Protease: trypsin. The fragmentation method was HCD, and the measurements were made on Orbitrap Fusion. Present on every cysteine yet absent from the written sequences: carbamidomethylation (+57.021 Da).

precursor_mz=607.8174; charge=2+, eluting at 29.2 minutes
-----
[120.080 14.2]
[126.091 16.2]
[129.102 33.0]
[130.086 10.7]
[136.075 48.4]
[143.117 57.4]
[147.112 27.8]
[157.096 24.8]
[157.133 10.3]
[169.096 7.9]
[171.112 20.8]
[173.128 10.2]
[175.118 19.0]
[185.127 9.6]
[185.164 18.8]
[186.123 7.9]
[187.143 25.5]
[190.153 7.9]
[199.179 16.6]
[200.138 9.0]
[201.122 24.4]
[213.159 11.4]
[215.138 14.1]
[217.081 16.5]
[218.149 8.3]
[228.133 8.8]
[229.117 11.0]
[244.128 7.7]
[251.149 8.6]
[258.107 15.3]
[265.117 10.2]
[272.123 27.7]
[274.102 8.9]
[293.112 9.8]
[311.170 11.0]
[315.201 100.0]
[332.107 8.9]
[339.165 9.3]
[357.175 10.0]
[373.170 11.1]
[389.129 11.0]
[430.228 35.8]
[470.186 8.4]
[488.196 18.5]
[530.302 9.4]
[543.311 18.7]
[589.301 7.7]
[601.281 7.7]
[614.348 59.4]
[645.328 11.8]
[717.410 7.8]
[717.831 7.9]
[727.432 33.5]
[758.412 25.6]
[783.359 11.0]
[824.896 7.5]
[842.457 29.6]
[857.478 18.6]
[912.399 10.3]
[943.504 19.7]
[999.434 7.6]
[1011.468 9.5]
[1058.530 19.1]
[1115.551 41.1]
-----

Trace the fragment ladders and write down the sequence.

A neutral mass of 1213.620 Da follows from the precursor at m/z 607.8174 with charge 2+.

y ladder from the C-terminus, baseline water + proton = 19.018:
y1 147.112: +128.094 = K
y2 218.149: +71.037 = A
y3 315.201: +97.052 = P
y4 430.228: +115.027 = D
y5 543.311: +113.083 = L/I
y6 614.348: +71.037 = A
y7 727.432: +113.084 = L/I
y8 842.457: +115.025 = D
y9 943.504: +101.047 = T
y10 1058.530: +115.026 = D
y11 1115.551: +57.021 = G
Between the last y ion and the whole peptide (MH+): 99.08 = V

b ladder, starting at 1.007 for a proton, read from the N-terminus:
b? 157.096: +156.089 = perhaps R, or G + V (order unknown)
b? 272.123: +115.027 = D
b? 373.170: +101.047 = T
b? 488.196: +115.026 = D
b? 601.281: +113.085 = L/I

Spectrum assigned to VGDTDIAIDPAK (calc. 1213.619 Da). The masses do not tell L from I, so that choice is not read from the ladders.

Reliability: 0.99
Peak assignments: {"a2": 129.102, "y1-NH3": 130.086, "y1": 147.112, "b2": 157.096, "int. IA-CO": 157.133, "int. PA": 169.096, "int. IA": 185.127, "y2-H2O": 200.138, "y2-NH3": 201.122, "int. DT": 217.081, "y2": 218.149, "int. DI": 229.117, "a3": 244.128, "b3": 272.123, "int. GDT": 274.102, "y3": 315.201, "int. DTD": 332.107, "b4": 373.170, "int. GDTD": 389.129, "y4": 430.228, "b5-H2O": 470.186, "b5": 488.196, "y5": 543.311, "b6": 601.281, "y6": 614.348, "y7": 727.432, "y8": 842.457, "y9": 943.504, "y10": 1058.530, "y11": 1115.551}